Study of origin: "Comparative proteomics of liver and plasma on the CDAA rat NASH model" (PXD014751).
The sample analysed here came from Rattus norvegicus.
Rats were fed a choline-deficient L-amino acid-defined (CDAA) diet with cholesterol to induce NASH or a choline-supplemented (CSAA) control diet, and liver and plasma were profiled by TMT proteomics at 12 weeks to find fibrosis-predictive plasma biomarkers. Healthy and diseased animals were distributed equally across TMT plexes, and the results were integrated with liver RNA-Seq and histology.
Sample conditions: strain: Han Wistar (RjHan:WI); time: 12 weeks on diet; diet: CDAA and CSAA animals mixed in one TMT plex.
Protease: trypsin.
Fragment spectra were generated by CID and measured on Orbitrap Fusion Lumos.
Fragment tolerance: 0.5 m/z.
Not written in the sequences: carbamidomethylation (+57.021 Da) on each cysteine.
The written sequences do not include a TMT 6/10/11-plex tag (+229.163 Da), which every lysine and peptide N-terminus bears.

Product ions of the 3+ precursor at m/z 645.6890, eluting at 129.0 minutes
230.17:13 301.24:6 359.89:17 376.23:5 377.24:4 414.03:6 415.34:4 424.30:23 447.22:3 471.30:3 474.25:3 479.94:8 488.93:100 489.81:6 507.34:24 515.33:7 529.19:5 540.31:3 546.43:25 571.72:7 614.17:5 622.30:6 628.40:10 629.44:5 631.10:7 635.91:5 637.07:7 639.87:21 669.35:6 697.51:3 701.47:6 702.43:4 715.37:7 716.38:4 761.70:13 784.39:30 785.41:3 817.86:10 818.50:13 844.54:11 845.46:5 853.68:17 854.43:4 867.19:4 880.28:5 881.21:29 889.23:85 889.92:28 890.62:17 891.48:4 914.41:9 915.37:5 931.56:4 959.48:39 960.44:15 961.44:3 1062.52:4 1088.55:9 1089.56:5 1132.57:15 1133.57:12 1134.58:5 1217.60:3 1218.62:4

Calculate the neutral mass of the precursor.
Multiplying (m/z − 1.00728) by 3 gives a neutral mass of 1934.045 Da.

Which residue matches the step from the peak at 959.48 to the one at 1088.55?
A gap of 129.07 fits glutamate (E), residue mass 129.04.

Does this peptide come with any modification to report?
No.

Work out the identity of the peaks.
301.24 b1
359.89 y3 2+
424.30 y4 2+
488.93 y5 2+
546.43 y6 2+
628.40 b4
629.44 b4 isotope
639.87 prec-H2O 3+
697.51 b5-H2O
701.47 y3-NH3
715.37 b5
716.38 b5 isotope
761.70 y10 2+
817.86 y11 2+
844.54 b6
845.46 b6 isotope
881.21 b11 2+
959.48 b7
960.44 b7 isotope
1088.55 b8
1089.56 b8 isotope
1217.60 b9

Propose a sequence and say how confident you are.
#1 AITLSEDEEWKR (99%)

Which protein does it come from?
Cytochrome P450 3A (Cyp3a62, F7F0U1), residues 174 to 185 (shared; other genes: 1).

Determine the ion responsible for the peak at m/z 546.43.
You are looking at y6 2+ at m/z 546.43, which corresponds to the last 6 residues (DEEWKR), charge 2+.